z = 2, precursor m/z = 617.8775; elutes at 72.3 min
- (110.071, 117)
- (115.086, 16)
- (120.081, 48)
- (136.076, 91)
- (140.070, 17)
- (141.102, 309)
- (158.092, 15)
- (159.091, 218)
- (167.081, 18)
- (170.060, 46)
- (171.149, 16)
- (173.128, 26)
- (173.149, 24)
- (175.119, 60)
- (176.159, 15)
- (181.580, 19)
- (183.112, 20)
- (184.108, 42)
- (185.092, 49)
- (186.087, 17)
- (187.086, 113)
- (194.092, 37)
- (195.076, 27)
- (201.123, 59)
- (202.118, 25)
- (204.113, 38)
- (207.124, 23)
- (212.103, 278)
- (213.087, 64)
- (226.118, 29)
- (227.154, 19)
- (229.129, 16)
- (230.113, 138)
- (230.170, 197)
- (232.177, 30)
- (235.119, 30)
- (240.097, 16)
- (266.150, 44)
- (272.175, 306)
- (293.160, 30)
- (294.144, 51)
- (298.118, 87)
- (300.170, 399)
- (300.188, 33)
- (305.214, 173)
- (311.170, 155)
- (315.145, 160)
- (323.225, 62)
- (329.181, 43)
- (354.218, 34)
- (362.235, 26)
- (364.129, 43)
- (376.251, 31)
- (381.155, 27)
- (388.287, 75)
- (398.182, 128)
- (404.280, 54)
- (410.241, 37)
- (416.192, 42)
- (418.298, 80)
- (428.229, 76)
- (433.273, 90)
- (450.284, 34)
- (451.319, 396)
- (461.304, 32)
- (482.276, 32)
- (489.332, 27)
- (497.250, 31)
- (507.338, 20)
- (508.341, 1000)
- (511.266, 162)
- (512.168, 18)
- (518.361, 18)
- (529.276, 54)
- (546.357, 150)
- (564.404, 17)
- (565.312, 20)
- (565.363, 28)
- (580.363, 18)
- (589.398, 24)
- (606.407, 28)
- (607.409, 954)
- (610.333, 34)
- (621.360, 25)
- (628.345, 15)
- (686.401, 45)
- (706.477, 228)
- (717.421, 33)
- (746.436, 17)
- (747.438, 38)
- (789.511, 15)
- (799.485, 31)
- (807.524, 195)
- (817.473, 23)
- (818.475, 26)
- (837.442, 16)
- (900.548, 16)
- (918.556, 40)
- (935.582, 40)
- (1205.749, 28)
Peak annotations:
159.091	W immonium
173.128	internal TV-CO
183.112	internal TV-H2O
201.123	internal TV
202.118	internal QT-CO
212.103	internal QT-H2O
230.113	internal QT
272.175	a2+
300.170	b2+
305.214	whole tag
311.170	internal QTV-H2O
315.145	internal WQ
329.181	internal QTV
398.182	internal WQT-H2O
416.192	internal WQT
428.229	b3+
451.319	y1+
508.341	y2+
511.266	b4-H2O+
529.276	b4+
589.398	y3-H2O+
607.409	y3+
610.333	b5-H2O+
628.345	b5+
706.477	y4+
789.511	y5-H2O+
807.524	y5+
918.556	y6-NH3+
935.582	y6+
Assignment: LWQTVVGK(tmtpro) (prob. 0.99)
Explained intensity: 63%
Bonds covered: 6 of 7
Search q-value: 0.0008
Protein: Serine-threonine kinase receptor-associated protein (Strap, Q9Z1Z2)
Position in protein: 291-298
Species: Mus musculus
Order taken from the database: L1-W2

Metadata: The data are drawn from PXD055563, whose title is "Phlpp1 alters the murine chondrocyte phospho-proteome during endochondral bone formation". Sampled organism(s): Mus musculus. Sample details: material: chondrocytes; extract: total protein (unenriched); fraction: 04. Cleavage enzyme: trypsin. These spectra were measured on Orbitrap Fusion Lumos.